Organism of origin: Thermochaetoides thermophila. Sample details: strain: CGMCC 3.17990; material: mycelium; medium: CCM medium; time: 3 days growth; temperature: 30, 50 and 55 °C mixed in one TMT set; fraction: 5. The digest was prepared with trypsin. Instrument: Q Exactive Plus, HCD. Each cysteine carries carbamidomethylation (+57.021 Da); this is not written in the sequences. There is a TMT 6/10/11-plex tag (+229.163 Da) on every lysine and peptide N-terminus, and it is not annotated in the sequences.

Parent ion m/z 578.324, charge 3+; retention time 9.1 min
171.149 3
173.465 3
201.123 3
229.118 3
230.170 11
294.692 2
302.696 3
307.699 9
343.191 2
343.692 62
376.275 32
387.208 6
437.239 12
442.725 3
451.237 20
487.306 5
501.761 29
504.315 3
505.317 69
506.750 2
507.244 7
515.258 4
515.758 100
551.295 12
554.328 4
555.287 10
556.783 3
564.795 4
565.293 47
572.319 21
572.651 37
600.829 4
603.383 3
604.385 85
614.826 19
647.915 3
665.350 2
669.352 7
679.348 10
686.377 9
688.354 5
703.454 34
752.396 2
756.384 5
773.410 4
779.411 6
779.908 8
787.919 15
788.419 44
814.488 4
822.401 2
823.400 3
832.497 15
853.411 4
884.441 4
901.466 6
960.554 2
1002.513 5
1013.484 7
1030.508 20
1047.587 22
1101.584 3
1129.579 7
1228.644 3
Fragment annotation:
201.123,int EV-CO
229.118,int EV
230.170,whole tag
302.696,y3++
343.692,b4++
376.275,y1
387.208,b5++
442.725,b6-NH3++
451.237,b6++
487.306,y2-H2O
505.317,y2
506.750,b7-H2O++
507.244,b7-NH3++
515.758,b7++
554.328,b3-NH3
556.783,b8-NH3++
565.293,b8++
572.319,p-H2O+++
572.651,p-NH3+++
604.385,y3
614.826,b9++
665.350,y10-H2O++
669.352,b4-NH3
679.348,b10++
686.377,b4
703.454,y4
756.384,b5-NH3
773.410,b5
814.488,y5-H2O
832.497,y5
884.441,b6-NH3
901.466,b6
960.554,y6
1002.513,a7
1013.484,b7-NH3
1030.508,b7
1047.587,y7
1101.584,a8
1129.579,b8
1228.644,b9
Putative peptide: RGQDSQEVVEK
Assignment confidence: confident
Modified residues: only the fixed ones
Matched intensity: 79%
Bond coverage: 7 of 10
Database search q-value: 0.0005
From protein: Adenylyltransferase and sulfurtransferase uba4 (uba4, G0SC54)
Location: 399-409
Observed mass: 1731.950 Da
Order not fixed by the main ion series: R1-D4